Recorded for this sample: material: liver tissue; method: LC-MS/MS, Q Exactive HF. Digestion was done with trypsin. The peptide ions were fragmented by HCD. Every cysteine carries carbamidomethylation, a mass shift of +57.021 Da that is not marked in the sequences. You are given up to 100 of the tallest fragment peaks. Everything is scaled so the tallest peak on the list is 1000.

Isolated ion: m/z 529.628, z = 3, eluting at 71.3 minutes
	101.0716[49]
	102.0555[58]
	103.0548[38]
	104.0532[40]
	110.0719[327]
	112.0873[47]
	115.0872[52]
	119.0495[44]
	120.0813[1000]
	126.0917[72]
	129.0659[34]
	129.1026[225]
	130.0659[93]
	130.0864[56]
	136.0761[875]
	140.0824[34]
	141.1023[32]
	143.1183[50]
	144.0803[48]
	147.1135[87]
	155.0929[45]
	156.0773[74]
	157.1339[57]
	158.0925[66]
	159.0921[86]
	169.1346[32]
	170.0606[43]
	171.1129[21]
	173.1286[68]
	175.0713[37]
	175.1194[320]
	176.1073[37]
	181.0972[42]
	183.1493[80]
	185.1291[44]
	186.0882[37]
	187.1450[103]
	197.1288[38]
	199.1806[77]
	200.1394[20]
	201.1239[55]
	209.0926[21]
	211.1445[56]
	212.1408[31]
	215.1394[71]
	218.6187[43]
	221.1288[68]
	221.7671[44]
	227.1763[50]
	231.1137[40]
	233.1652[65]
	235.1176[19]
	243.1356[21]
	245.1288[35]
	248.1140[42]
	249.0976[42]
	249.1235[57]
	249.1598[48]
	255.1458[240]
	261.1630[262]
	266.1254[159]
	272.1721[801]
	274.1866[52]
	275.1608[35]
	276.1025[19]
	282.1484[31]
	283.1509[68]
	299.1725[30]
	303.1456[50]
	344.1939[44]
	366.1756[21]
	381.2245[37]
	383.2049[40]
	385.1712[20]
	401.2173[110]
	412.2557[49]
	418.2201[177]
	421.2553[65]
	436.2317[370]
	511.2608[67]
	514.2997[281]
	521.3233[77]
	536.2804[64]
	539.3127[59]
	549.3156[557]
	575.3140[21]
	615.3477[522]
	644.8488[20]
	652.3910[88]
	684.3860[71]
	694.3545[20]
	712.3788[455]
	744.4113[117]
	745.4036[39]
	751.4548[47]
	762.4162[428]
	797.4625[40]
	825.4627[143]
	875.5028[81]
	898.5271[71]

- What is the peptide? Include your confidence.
  HQK(+42.01)IYLFTLEPR
How sure: 85%
Other contenders: (+42.01)-HQKIYLFTLEPR (10%)
Same sequence; the site is what is uncertain.

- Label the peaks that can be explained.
  101.07 immonium Q; 102.06 immonium E; 110.07 immonium H; 112.09 immonium R-17; 120.08 immonium F; 126.09 immonium K(ac)-17; 136.08 immonium Y; 143.12 immonium K(ac); 158.09 y1-17; 175.12 y1; 187.15 internal TL-28; 197.13 internal TL-18; 215.14 internal TL; 218.62 b3^2+; 221.13 internal FT-28; 231.11 internal FT-18; 243.14 internal LE; 248.11 b2-18; 249.10 b2-17; 249.12 internal FT; 255.15 y2-17; 266.13 b2; 272.17 y2; 275.16 b4^2+; 299.17 y5-18^2+; 383.20 y3-18; 401.22 y3; 412.26 internal QK(+42.01)I; 418.22 b3-18; 436.23 b3; 514.30 y4; 521.32 a4; 549.32 b4; 615.35 y5; 684.39 a5; 712.38 b5; 744.41 y6-18; 762.42 y6; 825.46 b6; 875.50 y7

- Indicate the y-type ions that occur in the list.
  y1, y2, y3, y4, y5, y6 and y7.